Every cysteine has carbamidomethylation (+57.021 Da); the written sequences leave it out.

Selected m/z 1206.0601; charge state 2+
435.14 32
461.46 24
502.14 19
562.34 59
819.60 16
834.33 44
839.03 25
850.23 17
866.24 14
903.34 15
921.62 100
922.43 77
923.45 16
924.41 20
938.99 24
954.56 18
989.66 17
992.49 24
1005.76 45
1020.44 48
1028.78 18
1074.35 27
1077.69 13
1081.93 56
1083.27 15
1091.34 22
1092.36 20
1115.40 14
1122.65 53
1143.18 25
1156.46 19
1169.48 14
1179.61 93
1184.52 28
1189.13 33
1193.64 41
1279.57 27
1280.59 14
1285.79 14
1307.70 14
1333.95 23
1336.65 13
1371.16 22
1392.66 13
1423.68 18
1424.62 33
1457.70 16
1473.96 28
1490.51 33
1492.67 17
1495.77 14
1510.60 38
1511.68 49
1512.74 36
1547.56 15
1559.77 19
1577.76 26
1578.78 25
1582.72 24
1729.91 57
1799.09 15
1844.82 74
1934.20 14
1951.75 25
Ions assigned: y6 562.34, y9 834.33, y10 921.62, y11 1020.44, y12 1091.34, y14 1279.57, y15 1336.65, y16 1423.68, y17 1510.60, y23 2+ 1081.93, b15 1490.51, b16 1577.76, y10-H2O 903.34, y17-H2O 1492.67, b16-H2O 1559.77, y14 13C 1280.59, b16 13C 1578.78
Rank 1: FTYGVDFASSGSTAVSGSQTGSAAR - 0.99
Modifications: none | Monoisotopic mass: 2410.1037 Da | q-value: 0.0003 | Residues whose order the peaks leave open: F1-T2, Y3-A8, S12-T13, G17-Q19, T20-R25

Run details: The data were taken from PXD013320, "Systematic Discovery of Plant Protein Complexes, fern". The sample is from Ceratopteris richardii. The sample: run type: fraction series; material: frond extract; extract: native extract, size exclusion chromatography. Digestion was done with trypsin. MS/MS acquired on Orbitrap Fusion. The fragment scans are low resolution (about ±0.5 m/z).